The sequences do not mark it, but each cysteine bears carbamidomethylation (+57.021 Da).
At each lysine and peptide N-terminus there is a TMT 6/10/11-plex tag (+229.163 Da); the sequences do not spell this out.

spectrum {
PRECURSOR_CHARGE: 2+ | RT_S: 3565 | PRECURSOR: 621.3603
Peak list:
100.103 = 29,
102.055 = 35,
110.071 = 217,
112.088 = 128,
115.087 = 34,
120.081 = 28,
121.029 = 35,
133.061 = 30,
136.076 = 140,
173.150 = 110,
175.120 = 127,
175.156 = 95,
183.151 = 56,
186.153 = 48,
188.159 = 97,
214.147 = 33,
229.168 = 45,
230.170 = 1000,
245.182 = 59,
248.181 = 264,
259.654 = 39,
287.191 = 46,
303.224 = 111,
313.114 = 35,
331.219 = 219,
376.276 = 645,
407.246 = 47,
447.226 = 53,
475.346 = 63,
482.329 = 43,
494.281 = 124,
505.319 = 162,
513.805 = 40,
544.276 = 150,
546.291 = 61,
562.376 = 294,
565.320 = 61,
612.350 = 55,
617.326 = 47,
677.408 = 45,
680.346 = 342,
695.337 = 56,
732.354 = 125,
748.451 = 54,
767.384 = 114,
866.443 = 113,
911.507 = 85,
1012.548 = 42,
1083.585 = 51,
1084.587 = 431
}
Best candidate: TYADSVK
ID confidence: 99%
Also possible: -
Modifications: only the fixed ones | Chemical formula: C50[13C]8H94N10[15N]2O17 | Mass error: -0.7 ppm | Intensity explained: 54% | Bond coverage: 6 of 6 | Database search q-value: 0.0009 | Measured neutral mass: 1240.706 Da | Residues whose order the peaks leave open: none
Fragment matches:
Y immonium 136.076
intact tag 230.170
a1 303.224
b1 331.219
y1 376.276
y2 475.346
b2 494.281
y3 562.376
b3 565.320
parent-H2O++ 612.350
y4 677.408
b4 680.346
y5 748.451
b5 767.384
b6 866.443
y6 911.507

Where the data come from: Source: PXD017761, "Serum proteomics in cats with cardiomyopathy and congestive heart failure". Sample source (organism): Felis catus. Conditions of this sample: material: serum. The peptides result from digestion with trypsin. Acquisition instrument: Q Exactive.